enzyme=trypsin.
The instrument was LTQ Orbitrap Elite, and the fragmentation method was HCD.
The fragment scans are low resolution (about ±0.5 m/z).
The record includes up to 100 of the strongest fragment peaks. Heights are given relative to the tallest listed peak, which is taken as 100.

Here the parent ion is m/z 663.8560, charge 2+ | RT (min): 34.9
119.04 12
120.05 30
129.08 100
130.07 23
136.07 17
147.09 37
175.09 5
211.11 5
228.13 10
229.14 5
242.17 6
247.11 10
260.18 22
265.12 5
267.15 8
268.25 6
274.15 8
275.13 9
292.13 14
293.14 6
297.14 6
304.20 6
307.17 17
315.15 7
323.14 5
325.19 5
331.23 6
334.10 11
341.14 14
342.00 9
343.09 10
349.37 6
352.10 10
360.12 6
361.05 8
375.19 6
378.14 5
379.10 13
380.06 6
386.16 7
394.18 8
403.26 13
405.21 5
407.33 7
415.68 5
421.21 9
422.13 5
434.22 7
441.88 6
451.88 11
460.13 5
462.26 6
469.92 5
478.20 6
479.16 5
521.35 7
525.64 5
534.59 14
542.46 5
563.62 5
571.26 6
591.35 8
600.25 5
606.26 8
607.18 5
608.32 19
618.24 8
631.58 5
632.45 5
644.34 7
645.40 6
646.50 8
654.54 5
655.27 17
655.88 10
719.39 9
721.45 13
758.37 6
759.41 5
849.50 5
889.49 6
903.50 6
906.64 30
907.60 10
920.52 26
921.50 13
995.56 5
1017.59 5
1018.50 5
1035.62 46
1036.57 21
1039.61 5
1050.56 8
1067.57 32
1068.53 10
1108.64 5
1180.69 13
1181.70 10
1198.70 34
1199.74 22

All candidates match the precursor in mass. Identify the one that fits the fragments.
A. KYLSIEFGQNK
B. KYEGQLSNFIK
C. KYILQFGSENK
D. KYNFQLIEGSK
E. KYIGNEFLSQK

The answer is B. Matching the b and y ions to the spectrum gives 9 for A, 24 for B, 11 for C, 12 for D and 9 for E.

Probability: 99%
Fragment matches: 120.05 = imm F, 129.08 = y1-H2O, 136.07 = imm Y, 147.09 = y1, 260.18 = y2, 274.15 = b2-H2O, 275.13 = b2-NH3, 292.13 = b2, 403.26 = b3-H2O, 407.33 = y3, 421.21 = b3, 478.20 = b4, 521.35 = y4, 606.26 = b5, 608.32 = y5, 719.39 = b6, 721.45 = y6, 849.50 = y7, 889.49 = y8-NH3, 903.50 = b8-NH3, 906.64 = y8, 907.60 = y8 isotope, 920.52 = b8, 921.50 = b8 isotope, 1017.59 = y9-H2O, 1035.62 = y9, 1036.57 = y9 isotope, 1039.61 = a9, 1050.56 = b9-NH3, 1067.57 = b9, 1068.53 = b9 isotope, 1180.69 = b10, 1181.70 = b10 isotope, 1198.70 = y10, 1199.74 = y10 isotope